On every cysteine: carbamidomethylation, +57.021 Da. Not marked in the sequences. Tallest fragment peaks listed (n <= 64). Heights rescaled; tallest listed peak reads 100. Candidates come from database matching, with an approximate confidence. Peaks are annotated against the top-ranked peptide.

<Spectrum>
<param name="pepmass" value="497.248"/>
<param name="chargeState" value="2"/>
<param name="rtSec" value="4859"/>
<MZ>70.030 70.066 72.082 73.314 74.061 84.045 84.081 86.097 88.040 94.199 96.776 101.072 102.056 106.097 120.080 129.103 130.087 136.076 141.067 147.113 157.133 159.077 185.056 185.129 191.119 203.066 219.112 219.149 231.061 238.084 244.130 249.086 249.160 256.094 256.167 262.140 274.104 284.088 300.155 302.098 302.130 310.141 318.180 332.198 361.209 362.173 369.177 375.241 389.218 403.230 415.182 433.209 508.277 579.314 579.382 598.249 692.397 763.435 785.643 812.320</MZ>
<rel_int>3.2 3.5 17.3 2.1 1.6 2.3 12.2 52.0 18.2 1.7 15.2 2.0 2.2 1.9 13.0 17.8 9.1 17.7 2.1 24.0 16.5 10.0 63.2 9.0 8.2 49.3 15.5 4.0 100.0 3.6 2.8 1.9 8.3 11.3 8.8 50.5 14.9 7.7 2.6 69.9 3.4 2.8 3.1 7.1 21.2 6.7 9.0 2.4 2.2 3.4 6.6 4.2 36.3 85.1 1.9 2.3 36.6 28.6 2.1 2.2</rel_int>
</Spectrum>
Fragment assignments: [(72.082, "imm V"), (84.081, "imm K-NH3"), (86.097, "imm L/I"), (88.040, "a1"), (120.080, "imm F"), (129.103, "y1-H2O"), (130.087, "y1-NH3"), (147.113, "y1"), (157.133, "int(AL-CO)"), (185.129, "int(AL)"), (191.119, "int(AF-CO)"), (203.066, "a2"), (219.112, "int(AF)"), (231.061, "b2"), (244.130, "y2-H2O"), (256.167, "int(ALA)"), (262.140, "y2"), (274.104, "a3"), (284.088, "b3-H2O"), (300.155, "int(DAL)"), (302.098, "b3"), (318.180, "int(AFV)"), (332.198, "int(LAF)"), (361.209, "y3"), (362.173, "int(FVD)"), (415.182, "b4"), (433.209, "int(AFVD)"), (508.277, "y4"), (579.314, "y5"), (692.397, "y6"), (763.435, "y7")]
Hits:
  DDALAFVDK, probability 0.99
Modified residues: none
Molecular formula: C44H68N10O16
Precursor neutral mass: 992.481 Da
Residues whose order the peaks leave open: none

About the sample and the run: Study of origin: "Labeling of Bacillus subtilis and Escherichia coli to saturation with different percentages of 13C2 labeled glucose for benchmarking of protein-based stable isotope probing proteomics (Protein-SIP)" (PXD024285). Species listed for the study: Escherichia coli and Bacillus subtilis subsp. subtilis 6051-HGW. The sample: strain: K12; material: cells; medium: M9 minimal medium with glucose; treatment: glucose-2-13C labeling; dose: 0% 13C2 glucose (natural abundance). Peptides were produced with trypsin as the protease. Spectra from Q Exactive Plus, fragmentation method HCD.